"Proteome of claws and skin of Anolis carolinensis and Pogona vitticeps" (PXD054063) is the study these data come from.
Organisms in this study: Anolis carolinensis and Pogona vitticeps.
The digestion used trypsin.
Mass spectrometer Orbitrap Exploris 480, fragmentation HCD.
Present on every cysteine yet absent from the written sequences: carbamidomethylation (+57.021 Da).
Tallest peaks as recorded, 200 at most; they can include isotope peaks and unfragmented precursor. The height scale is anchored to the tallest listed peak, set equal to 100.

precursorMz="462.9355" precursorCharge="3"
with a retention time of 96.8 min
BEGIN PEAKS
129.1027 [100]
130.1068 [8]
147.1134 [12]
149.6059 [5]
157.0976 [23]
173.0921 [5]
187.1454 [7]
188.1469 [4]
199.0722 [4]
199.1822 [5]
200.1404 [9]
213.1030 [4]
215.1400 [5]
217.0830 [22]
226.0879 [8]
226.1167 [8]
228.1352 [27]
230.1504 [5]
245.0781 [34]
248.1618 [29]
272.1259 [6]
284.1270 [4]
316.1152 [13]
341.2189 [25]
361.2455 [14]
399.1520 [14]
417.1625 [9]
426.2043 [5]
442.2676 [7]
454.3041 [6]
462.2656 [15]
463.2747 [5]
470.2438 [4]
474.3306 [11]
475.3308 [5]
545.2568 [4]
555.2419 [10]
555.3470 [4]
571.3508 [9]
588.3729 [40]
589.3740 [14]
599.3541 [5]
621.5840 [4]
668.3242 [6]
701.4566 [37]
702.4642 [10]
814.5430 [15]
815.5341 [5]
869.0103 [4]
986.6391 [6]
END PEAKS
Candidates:
1) GVDEATIINLLTK - confident
Mods: none; Formula: C61H107N15O21; Calculated monoisotopic mass: 1385.7766 Da; Mass error: +5.8 ppm; Organism: Pogona vitticeps; Order not shown by the fragments: G1-V2, E4-T6
Matched peaks: a2 129.1027, a2 13C 130.1068, y1 147.1134, b2 157.0976, internal AT 173.0921, internal TI-CO 187.1454, internal IN-CO 200.1404, internal TI 215.1400, internal DE-CO 217.0830, internal IN 228.1352, y2-H2O 230.1504, internal DE 245.0781, y2 248.1618, b3 272.1259, internal DEA 316.1152, internal IIN 341.2189, y3 361.2455, internal DEAT 417.1625, internal TIIN 442.2676, internal IINL 454.3041, y4 474.3306, y4 13C 475.3308, b6-H2O 555.2419, y5-NH3 571.3508, y5 588.3729, y5 13C 589.3740, b7-H2O 668.3242, y6 701.4566, y6 13C 702.4642, y7 814.5430